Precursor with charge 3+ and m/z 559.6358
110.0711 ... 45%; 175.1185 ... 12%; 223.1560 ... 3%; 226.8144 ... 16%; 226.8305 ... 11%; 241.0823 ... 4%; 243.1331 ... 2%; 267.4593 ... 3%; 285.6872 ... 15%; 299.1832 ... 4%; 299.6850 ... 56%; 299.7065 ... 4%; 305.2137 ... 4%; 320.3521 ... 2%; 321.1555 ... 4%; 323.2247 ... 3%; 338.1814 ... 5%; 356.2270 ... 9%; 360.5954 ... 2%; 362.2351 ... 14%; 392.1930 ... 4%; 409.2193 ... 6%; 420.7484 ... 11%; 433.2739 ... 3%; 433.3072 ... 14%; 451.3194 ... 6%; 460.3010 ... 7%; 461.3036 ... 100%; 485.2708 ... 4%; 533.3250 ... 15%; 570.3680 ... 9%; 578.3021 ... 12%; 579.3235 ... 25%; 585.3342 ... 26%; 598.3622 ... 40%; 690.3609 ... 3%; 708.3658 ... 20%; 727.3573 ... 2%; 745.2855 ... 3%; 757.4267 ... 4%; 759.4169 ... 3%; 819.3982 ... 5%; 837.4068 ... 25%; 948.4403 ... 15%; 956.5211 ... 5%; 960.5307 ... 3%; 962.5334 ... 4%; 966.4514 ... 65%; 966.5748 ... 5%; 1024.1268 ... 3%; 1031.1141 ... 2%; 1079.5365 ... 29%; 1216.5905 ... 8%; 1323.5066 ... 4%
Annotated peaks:
- 175.1185: y1+
- 338.1814: y2+
- 409.2193: y3+
- 579.3235: y5+
- 708.3658: y6+
- 837.4068: y7+
- 966.4514: y8+
- 1079.5365: y9+
- 1216.5905: y10+
- 362.2351: b1+
- 461.3036: b2+
- 598.3622: b3+
- 299.6850: b3++
- 356.2270: b4++
- 420.7484: b5++
- 485.2708: b6++
- 578.3021: b8++
- 321.1555: y2-NH3+
- 392.1930: y3-NH3+
- 690.3609: y6-H2O+
- 819.3982: y7-H2O+
- 948.4403: y8-H2O+
- 433.3072: a2+
- 570.3680: a3+
- 243.1331: int. IE
- 110.0711: immonium H
- 305.2137: whole tag
Call: [TMTpro]-GVHIEEEGLAYR (almost certain)
Theoretical neutral mass: 1675.8854 Da
Error: +0.1 ppm
Intensity explained: 77%
Protein match: Alkyl hydroperoxide reductase C (ahpC, Q6MK92)
Observed mass: 1675.886 Da
Specificity: one end was not made by the enzyme

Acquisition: The sample was digested using trypsin. Recorded on Orbitrap Fusion Lumos.